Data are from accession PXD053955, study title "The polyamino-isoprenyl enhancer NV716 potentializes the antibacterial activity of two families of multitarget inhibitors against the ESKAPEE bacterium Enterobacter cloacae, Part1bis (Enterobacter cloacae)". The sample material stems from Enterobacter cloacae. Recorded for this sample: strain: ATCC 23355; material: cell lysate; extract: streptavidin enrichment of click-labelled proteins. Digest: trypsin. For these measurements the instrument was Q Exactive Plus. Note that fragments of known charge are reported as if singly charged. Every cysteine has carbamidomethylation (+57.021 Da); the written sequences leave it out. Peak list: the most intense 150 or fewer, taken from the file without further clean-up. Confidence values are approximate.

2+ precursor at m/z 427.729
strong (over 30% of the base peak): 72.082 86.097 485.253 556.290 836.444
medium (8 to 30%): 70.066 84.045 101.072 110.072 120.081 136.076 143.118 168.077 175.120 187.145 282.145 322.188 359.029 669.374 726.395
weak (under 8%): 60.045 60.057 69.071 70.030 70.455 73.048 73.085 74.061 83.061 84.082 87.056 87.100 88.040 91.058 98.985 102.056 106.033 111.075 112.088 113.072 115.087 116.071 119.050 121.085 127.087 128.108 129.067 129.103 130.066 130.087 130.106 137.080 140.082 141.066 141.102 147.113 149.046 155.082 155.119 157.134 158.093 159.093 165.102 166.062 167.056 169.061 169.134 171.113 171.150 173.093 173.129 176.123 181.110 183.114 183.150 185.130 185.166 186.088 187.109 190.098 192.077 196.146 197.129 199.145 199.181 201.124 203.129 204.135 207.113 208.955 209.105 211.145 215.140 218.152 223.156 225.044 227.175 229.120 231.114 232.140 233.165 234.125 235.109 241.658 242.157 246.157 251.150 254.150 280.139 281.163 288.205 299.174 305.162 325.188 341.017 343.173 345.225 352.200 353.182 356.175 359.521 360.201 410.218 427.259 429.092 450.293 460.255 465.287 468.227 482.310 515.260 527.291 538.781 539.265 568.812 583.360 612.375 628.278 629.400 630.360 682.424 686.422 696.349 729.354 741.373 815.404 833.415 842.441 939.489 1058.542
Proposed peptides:
* QGLAYFR: 99%
PTMs: none
Molecular formula: C40H59N11O10
Matched intensity: 48%
Backbone bonds with an ion: 6 of 6
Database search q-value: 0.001
Residues whose order the peaks leave open: none
Peak annotations: 84.045 Imm-Q-NH3, 86.097 Imm-L/I, 87.100 Imm-L/I isotope, 101.072 a1, 112.088 Imm-R-NH3, 120.081 Imm-F, 121.085 Imm-F isotope, 136.076 Imm-Y, 137.080 Imm-Y isotope, 143.118 int GL-CO, 157.134 int LA-CO, 158.093 a2, 168.077 b2-H2O, 169.061 b2-NH3, 171.113 int GL, 175.120 y1, 176.123 y1 isotope, 185.130 int LA, 186.088 b2, 207.113 int AY-CO, 235.109 int AY, 281.163 b3-H2O, 282.145 b3-NH3, 299.174 b3, 305.162 y2-NH3, 322.188 y2, 352.200 b4-H2O, 353.182 b4-NH3, 468.227 y3-NH3, 485.253 y3, 515.260 b5-H2O, 539.265 y4-NH3, 556.290 y4, 669.374 y5, 726.395 y6